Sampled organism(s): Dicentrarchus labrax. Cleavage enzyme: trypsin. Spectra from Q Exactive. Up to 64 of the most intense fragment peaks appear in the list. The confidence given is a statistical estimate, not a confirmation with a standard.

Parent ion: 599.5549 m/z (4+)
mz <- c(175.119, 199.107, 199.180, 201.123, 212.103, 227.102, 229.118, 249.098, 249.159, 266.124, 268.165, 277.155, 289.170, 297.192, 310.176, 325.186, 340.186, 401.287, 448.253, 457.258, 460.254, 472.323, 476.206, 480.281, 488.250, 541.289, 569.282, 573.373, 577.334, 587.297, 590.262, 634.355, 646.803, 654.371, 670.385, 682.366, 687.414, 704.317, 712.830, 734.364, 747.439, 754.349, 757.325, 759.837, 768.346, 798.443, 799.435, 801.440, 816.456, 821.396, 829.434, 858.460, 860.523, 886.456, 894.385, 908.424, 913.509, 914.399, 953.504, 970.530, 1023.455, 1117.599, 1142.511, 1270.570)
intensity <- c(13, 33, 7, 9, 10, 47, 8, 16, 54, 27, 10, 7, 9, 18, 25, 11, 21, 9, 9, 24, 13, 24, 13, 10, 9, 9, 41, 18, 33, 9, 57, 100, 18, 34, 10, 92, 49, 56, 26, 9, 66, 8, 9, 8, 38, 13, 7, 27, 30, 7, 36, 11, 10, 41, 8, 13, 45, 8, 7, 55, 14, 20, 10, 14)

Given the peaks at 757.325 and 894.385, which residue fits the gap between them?
The distance between the peaks is 137.060, which fits the residue mass of histidine (H), 137.059.

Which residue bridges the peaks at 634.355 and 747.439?
The gap is 113.084, which matches leucine or isoleucine (L/I), residue mass 113.084.

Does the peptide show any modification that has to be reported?
Negative.

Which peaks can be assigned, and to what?
212.103 [GPG internal] | 249.098 [b2-NH3] | 266.124 [b2] | 268.165 [LGP internal] | 289.170 [y5²⁺] | 310.176 [y2] | 325.186 [LGPG internal] | 476.206 [b8²⁺] | 480.281 [y4] | 577.334 [y5] | 590.262 [b10²⁺] | 634.355 [y6] | 646.803 [b11²⁺] | 704.317 [b12²⁺] | 747.439 [y7] | 757.325 [b6] | 759.837 [b13-NH3²⁺] | 768.346 [b13²⁺] | 860.523 [y8] | 894.385 [b7]

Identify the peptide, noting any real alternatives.
HQYAQEHGLDLDQLLGPGLYK 0.99

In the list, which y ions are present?
y2, y4, y5, y6, y7 and y8.

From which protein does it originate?
Phosphomevalonate kinase (pmvk, A0A8P4K7H6), residues 49 to 69.